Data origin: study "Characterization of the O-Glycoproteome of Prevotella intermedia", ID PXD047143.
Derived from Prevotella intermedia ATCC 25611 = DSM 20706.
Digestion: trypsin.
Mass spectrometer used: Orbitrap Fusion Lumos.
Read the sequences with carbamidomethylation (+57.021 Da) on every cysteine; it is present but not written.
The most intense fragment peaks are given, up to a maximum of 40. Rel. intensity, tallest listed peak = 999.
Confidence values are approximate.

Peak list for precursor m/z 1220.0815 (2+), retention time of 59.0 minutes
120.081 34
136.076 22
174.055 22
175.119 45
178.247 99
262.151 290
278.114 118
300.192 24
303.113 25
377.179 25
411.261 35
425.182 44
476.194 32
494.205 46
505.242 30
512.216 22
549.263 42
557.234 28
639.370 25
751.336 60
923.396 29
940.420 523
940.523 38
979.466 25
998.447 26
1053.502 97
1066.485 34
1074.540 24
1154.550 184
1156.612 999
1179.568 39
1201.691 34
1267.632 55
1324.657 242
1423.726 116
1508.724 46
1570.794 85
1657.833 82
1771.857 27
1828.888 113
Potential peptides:
1. SW[Trp->Kynurenin]FSVGNSFVGLTIPYMTADSR (90%)
Molecular formula: C110H163N27O34S; Mass error: -3.8 ppm; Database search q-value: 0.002; Measured neutral mass: 2438.148 Da; Order not fixed by the main ion series: S1-W2, P15-M17, T18-A19
Peak labels:
120.081 34 immonium F
136.076 22 immonium Y
174.055 22 unassigned
175.119 45 y1
178.247 99 unassigned
262.151 290 y2
278.114 118 b2
300.192 24 unassigned
303.113 25 unassigned
377.179 25 y3
411.261 35 unassigned
425.182 44 b3
476.194 32 unassigned
494.205 46 b4-H2O
505.242 30 unassigned
512.216 22 b4
549.263 42 y5
557.234 28 unassigned
639.370 25 unassigned
751.336 60 unassigned
923.396 29 y8-NH3
940.420 523 y8
940.523 38 unassigned
979.466 25 unassigned
998.447 26 b9-H2O
1053.502 97 y9
1066.485 34 unassigned
1074.540 24 unassigned
1154.550 184 y10
1156.612 999 unassigned
1179.568 39 unassigned
1201.691 34 unassigned
1267.632 55 y11
1324.657 242 y12
1423.726 116 y13
1508.724 46 unassigned
1570.794 85 y14
1657.833 82 y15
1771.857 27 y16
1828.888 113 y17